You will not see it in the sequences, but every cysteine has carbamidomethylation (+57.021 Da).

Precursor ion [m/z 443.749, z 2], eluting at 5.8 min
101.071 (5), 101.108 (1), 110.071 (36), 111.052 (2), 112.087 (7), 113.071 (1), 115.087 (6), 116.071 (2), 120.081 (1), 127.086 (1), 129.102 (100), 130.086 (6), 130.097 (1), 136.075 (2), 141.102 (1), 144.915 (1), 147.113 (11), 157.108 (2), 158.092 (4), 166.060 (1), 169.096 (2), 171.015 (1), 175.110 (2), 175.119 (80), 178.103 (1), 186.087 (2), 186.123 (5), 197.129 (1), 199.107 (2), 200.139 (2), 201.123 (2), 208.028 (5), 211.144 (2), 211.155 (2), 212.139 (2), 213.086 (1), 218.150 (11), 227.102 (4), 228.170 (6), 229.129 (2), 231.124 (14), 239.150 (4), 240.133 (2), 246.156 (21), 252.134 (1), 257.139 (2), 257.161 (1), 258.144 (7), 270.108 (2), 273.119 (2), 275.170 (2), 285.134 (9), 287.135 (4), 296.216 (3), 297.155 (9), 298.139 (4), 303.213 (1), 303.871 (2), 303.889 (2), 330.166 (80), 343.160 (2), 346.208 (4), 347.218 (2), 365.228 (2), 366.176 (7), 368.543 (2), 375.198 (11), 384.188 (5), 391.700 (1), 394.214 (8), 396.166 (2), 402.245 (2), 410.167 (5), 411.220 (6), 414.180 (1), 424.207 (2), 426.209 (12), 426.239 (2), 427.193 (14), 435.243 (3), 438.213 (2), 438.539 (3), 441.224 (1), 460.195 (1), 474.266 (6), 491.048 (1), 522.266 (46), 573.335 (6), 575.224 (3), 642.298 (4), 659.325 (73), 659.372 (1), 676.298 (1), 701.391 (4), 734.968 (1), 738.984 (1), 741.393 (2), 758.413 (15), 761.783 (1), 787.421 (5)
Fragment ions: 175.119 = y1 +R, 246.156 = y2 +A, 375.198 = y3 +E, 522.266 = y4 +F, 659.325 = y5 +H, 330.166 = y5(2+), 787.421 = y6 +K, 394.214 = y6(2+), 228.170 = b2 +VK, 365.228 = b3 +H, 157.108 = y1-H2O, 158.092 = y1-NH3, 229.129 = y2-NH3, 642.298 = y5-NH3, 211.144 = b2-NH3, 347.218 = b3-H2O, 257.139 = int(HF-CO), 285.134 = int(HF), 396.166 = int(HFE-H2O), 414.180 = int(HFE), 101.108 = K immonium, 110.071 = H immonium, 112.087 = R-NH3 immonium, 120.081 = F immonium
Match: VKHFEAR 99%
Theoretical neutral mass: 885.4821 Da
Bond coverage: 6 of 6
Source protein: Delta(24)-sterol reductase (DHCR24, Q15392)
Protein positions: 445-451
Species: Homo sapiens
Precursor neutral mass: 885.483 Da

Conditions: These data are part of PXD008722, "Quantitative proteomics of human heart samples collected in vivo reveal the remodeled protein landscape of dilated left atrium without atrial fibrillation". Organism of origin: Homo sapiens. Recorded for this sample: material: right atrium biopsy; clinical group: mitral valve regurgitation; fraction: 10. Proteins were proteolysed with trypsin. Tandem mass spectra were obtained on Q Exactive by means of HCD fragmentation.